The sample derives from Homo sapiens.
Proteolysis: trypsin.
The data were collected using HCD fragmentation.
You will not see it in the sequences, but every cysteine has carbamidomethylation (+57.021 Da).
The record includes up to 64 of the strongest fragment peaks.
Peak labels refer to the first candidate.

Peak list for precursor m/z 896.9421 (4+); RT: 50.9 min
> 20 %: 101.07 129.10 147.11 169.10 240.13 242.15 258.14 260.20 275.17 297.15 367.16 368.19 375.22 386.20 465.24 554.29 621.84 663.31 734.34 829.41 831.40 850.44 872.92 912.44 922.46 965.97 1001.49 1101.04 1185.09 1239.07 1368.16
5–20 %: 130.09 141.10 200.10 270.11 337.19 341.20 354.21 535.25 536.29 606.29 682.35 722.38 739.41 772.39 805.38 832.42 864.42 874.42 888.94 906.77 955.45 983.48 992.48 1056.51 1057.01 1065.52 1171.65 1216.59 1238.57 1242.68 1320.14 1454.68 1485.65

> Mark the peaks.
ion	m/z
Q immonium	101.07
y(1)-H2O	129.10
y(1)-NH3	130.09
internal-PA-CO	141.10
y(1)	147.11
internal-PA	169.10
internal-AQ	200.10
b(3)-H2O	240.13
internal-LQ	242.15
b(3)	258.14
y(2)	260.20
internal-PGD	270.11
internal-QPA	297.15
internal-PAPA	337.19
internal-PPGD	367.16
b(4)-H2O	368.19
y(3)	375.22
b(4)	386.20
b(5)-H2O	465.24
internal-PPGDPA	535.25
b(6)-H2O	536.29
b(6)	554.29
y(13)++	621.84
b(8)	722.38
y(16)++	772.39
y(17)++	829.41
b(9)	850.44
y(18)-NH3++	864.42
y(18)++	872.92
y(29)+++	912.44
y(19)++	922.46
y(20)++	965.97
y(21)-H2O++	992.48
y(21)++	1001.49
y(22)-H2O++	1056.51
y(22)-NH3++	1057.01
y(22)++	1065.52
y(23)++	1101.04
y(12)	1171.65
y(25)++	1185.09
b(13)	1216.59
y(13)	1242.68
y(29)++	1368.16

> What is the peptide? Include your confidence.
GSLQPAPAQPPGDPAAQASVSNGEDAGGGAGRELVDLK
Match confidence: almost certain

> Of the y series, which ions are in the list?
y1, y2, y3, y12, y13, y16, y17, y18, y19, y20, y21, y22, y23, y25 and y29.